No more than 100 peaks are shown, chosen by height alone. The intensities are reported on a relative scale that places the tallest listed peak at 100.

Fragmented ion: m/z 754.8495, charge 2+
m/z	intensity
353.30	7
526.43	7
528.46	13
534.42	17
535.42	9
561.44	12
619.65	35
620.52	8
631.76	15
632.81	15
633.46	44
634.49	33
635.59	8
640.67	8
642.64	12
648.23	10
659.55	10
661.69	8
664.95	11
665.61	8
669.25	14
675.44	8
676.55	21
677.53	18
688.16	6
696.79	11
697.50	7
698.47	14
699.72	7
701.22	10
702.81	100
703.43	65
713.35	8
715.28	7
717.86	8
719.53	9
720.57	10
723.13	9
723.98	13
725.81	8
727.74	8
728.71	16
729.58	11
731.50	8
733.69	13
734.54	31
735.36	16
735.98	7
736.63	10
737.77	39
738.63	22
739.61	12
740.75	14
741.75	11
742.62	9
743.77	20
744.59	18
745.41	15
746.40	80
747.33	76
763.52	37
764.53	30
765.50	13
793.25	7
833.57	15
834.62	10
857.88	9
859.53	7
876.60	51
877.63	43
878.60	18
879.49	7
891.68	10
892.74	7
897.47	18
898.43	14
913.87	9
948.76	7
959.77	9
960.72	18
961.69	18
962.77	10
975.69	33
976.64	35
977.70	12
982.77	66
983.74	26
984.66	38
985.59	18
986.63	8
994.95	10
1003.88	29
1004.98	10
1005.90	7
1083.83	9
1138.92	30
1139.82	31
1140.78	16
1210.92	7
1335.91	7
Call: DPSAYVLSDQEER
Conf.: 0.99
Formula: C63H97N17O26
Theoretical neutral mass: 1507.6791 Da
Intensity explained: 15%
Backbone bonds with an ion: 6 of 12
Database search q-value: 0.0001
Precursor neutral mass: 1507.684 Da
Residues whose order the peaks leave open: P2-Y5, Q10-R13
Identified fragments: y7 = 876.60; b6 = 633.46; y6 = 763.52; y8 = 975.69; y5 = 676.55; b5 = 534.42; b8 = 833.57; y4 = 561.44; b8 M+1 = 834.62; y12^2 = 697.50; b4-H2O = 353.30; y7-NH3 = 859.53; b9 = 948.76

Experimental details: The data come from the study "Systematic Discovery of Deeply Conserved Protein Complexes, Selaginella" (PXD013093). Sample from Selaginella moellendorffii. Experimental condition: run type: fraction series; material: green tissue; extract: native protein extract, size exclusion chromatography; fraction: SEC fraction 20. Protease: trypsin. Mass spectrometer used: Orbitrap Fusion Lumos. Fragment masses are of low resolution, good to about 0.5 m/z.